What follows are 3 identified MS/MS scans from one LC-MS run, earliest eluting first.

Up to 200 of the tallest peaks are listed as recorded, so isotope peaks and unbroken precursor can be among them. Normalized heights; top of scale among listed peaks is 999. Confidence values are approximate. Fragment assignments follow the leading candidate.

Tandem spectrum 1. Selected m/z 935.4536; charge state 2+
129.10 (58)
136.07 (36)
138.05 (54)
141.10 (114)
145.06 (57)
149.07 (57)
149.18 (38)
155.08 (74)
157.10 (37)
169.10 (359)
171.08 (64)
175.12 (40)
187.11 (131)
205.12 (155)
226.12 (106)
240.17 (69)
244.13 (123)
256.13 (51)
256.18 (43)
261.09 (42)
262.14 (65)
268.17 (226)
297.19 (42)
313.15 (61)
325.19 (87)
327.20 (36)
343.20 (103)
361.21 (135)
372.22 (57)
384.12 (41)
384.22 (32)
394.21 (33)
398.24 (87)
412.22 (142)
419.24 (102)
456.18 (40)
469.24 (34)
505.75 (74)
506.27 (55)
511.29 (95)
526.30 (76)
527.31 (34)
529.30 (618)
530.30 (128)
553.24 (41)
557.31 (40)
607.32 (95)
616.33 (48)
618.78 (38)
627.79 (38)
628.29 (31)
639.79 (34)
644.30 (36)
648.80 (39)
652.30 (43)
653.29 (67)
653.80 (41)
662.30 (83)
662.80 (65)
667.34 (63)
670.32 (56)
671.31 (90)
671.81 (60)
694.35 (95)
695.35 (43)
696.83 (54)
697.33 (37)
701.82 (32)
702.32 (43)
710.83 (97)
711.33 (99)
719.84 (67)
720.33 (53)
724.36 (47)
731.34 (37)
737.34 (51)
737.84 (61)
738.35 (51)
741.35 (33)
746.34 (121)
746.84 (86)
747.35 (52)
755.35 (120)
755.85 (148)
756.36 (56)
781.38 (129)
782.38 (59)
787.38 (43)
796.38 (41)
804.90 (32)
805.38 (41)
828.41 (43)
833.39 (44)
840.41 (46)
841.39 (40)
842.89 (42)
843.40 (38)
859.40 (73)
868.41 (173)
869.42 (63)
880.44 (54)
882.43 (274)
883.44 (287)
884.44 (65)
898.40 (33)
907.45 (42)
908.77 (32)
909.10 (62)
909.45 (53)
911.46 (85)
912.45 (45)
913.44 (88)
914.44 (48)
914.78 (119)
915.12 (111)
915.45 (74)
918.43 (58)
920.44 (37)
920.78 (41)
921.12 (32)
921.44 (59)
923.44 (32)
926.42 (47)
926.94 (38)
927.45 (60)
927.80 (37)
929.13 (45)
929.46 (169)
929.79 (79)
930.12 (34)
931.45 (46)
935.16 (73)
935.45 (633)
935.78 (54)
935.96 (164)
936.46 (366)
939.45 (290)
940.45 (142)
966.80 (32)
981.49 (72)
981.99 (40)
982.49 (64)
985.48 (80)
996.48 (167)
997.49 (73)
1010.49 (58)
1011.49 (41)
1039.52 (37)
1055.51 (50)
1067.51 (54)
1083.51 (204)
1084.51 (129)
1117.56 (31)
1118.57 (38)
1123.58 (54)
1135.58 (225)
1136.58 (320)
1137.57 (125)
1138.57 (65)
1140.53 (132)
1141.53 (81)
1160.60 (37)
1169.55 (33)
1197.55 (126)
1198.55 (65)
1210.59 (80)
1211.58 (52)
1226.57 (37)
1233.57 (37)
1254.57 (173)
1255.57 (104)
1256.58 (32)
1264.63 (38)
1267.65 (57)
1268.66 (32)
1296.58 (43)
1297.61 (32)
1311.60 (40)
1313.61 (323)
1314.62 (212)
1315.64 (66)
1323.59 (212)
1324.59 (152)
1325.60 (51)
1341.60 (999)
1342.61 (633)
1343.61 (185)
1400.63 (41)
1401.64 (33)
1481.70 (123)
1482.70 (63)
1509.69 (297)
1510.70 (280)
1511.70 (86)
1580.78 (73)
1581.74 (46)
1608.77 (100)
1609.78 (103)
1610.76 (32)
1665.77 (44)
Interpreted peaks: 205.12 = y2, 262.14 = y3, 361.21 = y4, 529.30 = y6, 616.33 = y7, 931.45 = y12, 256.18 = b2, 419.24 = b3, 506.27 = b4, 607.32 = b5, 694.35 = b6, 781.38 = b7, 868.41 = b8, 939.45 = b9, 996.48 = b10, 1083.51 = b11, 1140.53 = b12, 1197.55 = b13, 1254.57 = b14, 627.79 = b14^2, 1341.60 = b15, 671.31 = b15^2, 719.84 = b16^2, 1509.69 = b17, 755.35 = b17^2, 1608.77 = b18, 1665.77 = b19, 833.39 = b19^2, 187.11 = y2-18, 244.13 = y3-18, 343.20 = y4-18, 511.29 = y6-18, 913.44 = y12-18, 921.44 = b9-18, 618.78 = b14-18^2, 1323.59 = b15-18, 662.30 = b15-18^2, 662.80 = b15-17^2, 710.83 = b16-18^2, 711.33 = b16-17^2, 746.34 = b17-18^2, 911.46 = a9, 1055.51 = a11, 1169.55 = a13, 1313.61 = a15, 1481.70 = a17, 926.94 = prec-17^2, 935.45 = prec^2, 129.10 = int(VG-28), 141.10 = int(PA-28), 145.06 = int(GS), 157.10 = int(VG), 169.10 = int(PA), 256.13 = int(SPA), 268.17 = int(PAV), 313.15 = int(GSPA), 325.19 = int(PAVG), 412.22 = int(PAVGS), 136.07 = Y immonium, 530.30 = y6 13C, 628.29 = b14^2 13C, 695.35 = b6 13C, 720.33 = b16^2 13C, 746.84 = b17-18^2 13C, 747.35 = b17-18^2 13C2, 755.85 = b17^2 13C, 756.36 = b17^2 13C2, 782.38 = b7 13C, 869.42 = b8 13C, 914.44 = y12-18 13C, 940.45 = b9 13C, 997.49 = b10 13C, 1084.51 = b11 13C, 1141.53 = b12 13C, 1198.55 = b13 13C, 1255.57 = b14 13C, 1256.58 = b14 13C2, 1314.62 = a15 13C, 1324.59 = b15-18 13C, 1325.60 = b15-18 13C2, 1342.61 = b15 13C, 1343.61 = b15 13C2, 1482.70 = a17 13C, 1510.70 = b17 13C, 1511.70 = b17 13C2, 1609.78 = b18 13C
Matches:
1. RVYSTSSSAGSGGGSPAVGSV (99%)
PTMs: none
Molecular formula: C76H124N24O31
Taxon: Homo sapiens
Observed mass: 1868.893 Da
Cleavage: one end was not made by the enzyme

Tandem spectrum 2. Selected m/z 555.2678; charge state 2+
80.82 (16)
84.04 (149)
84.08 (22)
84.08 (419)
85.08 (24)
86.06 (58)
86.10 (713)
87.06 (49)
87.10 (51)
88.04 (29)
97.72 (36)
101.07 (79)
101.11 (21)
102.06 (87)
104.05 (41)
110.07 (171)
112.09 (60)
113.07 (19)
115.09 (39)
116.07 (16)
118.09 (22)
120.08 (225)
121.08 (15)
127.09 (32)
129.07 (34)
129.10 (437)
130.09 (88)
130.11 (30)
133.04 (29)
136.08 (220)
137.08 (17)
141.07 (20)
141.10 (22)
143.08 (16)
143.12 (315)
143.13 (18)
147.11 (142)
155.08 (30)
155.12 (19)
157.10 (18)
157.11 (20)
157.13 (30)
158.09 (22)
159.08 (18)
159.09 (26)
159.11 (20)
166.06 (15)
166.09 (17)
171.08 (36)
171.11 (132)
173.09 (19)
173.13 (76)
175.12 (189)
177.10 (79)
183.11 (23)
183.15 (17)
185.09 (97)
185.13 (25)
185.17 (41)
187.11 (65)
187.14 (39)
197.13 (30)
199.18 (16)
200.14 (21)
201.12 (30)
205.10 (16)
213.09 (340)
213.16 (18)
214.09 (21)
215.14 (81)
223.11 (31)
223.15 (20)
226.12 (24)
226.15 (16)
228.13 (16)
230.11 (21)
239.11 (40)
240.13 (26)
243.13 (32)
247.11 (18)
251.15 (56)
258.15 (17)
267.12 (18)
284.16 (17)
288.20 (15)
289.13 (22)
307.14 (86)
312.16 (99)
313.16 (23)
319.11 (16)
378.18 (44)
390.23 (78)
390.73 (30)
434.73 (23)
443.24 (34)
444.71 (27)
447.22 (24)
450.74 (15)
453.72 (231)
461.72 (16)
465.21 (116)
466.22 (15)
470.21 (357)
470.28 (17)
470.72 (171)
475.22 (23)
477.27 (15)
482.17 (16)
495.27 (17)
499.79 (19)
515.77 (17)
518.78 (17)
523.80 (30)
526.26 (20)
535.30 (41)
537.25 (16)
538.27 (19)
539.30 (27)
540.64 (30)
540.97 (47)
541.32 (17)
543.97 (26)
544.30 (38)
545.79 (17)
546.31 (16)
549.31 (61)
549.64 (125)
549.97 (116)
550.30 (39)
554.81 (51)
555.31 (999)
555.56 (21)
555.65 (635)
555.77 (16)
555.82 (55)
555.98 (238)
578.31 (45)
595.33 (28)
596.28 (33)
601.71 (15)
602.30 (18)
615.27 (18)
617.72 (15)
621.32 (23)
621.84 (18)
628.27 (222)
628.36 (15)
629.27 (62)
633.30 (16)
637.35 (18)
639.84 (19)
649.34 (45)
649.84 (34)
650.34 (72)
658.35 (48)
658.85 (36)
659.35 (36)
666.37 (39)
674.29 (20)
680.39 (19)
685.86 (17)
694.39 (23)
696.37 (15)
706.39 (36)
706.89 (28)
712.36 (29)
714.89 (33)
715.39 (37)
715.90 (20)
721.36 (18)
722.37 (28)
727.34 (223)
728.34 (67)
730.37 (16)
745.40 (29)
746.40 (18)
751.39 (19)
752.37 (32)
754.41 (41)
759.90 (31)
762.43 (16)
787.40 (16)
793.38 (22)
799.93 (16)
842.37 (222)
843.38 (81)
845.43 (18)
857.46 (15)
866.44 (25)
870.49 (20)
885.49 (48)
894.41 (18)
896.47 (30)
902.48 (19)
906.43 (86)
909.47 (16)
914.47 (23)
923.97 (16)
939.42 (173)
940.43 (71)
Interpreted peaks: 147.11 = y1, 307.14 = y2, 378.18 = y3, 465.21 = y4, 628.27 = y5, 727.34 = y6, 842.37 = y7, 939.42 = y8, 470.21 = y8^2, 171.11 = b2, 129.10 = y1-18, 130.09 = y1-17, 289.13 = y2-18, 143.12 = a2, 312.16 = int(VPD), 319.11 = int(SAC[Carbamidomethyl]), 475.22 = int(PDVY), 482.17 = int(YSAC[Carbamidomethyl]), 84.08 = K-17 immonium, 88.04 = D immonium, 101.11 = K immonium, 133.04 = C(cam) immonium, 136.08 = Y immonium, 85.08 = K-17 immonium 13C, 130.11 = y1-18 13C, 137.08 = Y immonium 13C, 313.16 = int(VPD) 13C, 466.22 = y4 13C, 470.72 = y8^2 13C, 728.34 = y6 13C, 843.38 = y7 13C, 940.43 = y8 13C
Matches:
1. AVPDVYSAC[Carbamidomethyl]K (99%)
PTMs: carbamidomethylation on C9
Molecular formula: C48H76N12O16S
Taxon: Homo sapiens
Observed mass: 1108.521 Da
Cleavage: one end was not made by the enzyme

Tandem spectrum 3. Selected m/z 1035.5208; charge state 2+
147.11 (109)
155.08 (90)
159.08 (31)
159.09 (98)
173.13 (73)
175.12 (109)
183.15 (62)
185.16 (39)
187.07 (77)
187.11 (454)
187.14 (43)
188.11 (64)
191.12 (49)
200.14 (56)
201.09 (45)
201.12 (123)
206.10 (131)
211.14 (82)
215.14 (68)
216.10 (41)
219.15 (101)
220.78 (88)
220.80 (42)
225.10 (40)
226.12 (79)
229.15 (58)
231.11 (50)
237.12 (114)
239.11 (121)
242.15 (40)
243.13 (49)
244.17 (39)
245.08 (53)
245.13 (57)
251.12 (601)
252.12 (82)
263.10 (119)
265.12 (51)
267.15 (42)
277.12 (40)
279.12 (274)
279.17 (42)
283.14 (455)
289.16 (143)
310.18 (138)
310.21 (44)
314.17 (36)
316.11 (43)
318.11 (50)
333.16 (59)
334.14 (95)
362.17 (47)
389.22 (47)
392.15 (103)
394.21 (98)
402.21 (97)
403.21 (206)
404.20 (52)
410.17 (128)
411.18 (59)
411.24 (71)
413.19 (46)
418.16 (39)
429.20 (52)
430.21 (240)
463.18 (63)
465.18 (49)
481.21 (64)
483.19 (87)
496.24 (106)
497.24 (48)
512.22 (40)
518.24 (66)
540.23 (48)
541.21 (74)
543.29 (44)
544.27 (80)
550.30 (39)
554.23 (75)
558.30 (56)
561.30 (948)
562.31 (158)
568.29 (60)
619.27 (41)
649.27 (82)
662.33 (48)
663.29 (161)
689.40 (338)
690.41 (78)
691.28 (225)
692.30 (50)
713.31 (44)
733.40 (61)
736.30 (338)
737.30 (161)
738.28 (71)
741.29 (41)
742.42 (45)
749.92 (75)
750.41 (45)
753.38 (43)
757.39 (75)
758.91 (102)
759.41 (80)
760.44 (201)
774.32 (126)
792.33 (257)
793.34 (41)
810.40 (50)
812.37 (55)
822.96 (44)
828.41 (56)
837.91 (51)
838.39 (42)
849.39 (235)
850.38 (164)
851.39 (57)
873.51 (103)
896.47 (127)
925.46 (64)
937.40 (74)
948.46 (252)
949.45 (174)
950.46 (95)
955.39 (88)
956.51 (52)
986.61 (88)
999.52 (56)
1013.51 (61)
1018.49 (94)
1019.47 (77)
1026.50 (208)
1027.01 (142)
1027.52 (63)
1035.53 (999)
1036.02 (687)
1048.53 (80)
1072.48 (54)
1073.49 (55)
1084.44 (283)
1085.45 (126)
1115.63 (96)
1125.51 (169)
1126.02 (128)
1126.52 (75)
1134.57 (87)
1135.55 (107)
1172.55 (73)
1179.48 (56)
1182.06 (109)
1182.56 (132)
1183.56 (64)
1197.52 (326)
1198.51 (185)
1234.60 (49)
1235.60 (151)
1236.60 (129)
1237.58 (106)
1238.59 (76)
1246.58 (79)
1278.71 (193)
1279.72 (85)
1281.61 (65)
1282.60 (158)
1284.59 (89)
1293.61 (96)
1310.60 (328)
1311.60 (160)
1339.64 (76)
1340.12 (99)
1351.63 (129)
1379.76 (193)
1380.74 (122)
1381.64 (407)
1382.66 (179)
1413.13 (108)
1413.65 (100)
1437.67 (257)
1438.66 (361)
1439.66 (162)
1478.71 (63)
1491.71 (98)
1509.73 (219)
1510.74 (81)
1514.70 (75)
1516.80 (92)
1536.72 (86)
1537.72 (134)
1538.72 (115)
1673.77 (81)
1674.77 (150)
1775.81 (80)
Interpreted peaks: 279.17 = y2, 561.30 = y5, 689.40 = y6, 760.44 = y7, 873.51 = y8, 986.61 = y9, 1115.63 = y10, 1278.71 = y11, 1379.76 = y12, 1516.80 = y13, 758.91 = y13^2, 896.47 = y16^2, 483.19 = b4, 554.23 = b5, 691.28 = b6, 792.33 = b7, 955.39 = b8, 1084.44 = b9, 1197.52 = b10, 1310.60 = b11, 1381.64 = b12, 1509.73 = b13, 389.22 = y3-18, 544.27 = y5-17, 749.92 = y13-18^2, 750.41 = y13-17^2, 465.18 = b4-18, 774.32 = b7-18, 937.40 = b8-18, 1491.71 = b13-18, 663.29 = a6, 1282.60 = a11, 1026.50 = prec-18^2, 283.14 = int(PGQ), 333.16 = int(GQF), 411.24 = int(KPGQ), 430.21 = int(PGQF), 562.31 = y5 13C, 690.41 = y6 13C, 759.41 = y13^2 13C, 1027.01 = prec-18^2 13C, 1198.51 = b10 13C, 1279.72 = y11 13C, 1311.60 = b11 13C, 1510.74 = b13 13C
Matches:
1. DYFGAHTYELLAKPGQFI (99%)
PTMs: none
Molecular formula: C99H140N22O27
Taxon: Homo sapiens
Observed mass: 2069.027 Da
Cleavage: one end was not made by the enzyme

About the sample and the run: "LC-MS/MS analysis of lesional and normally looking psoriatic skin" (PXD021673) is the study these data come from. The biological source of the sample is Homo sapiens. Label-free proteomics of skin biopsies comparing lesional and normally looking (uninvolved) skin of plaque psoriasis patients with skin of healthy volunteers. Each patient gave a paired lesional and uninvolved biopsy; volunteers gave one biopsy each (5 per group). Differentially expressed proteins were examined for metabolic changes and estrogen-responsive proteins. Sample details: material: healthy skin; clinical group: healthy volunteer. Protease used: trypsin. Fragmentation: HCD; instrument: Q Exactive.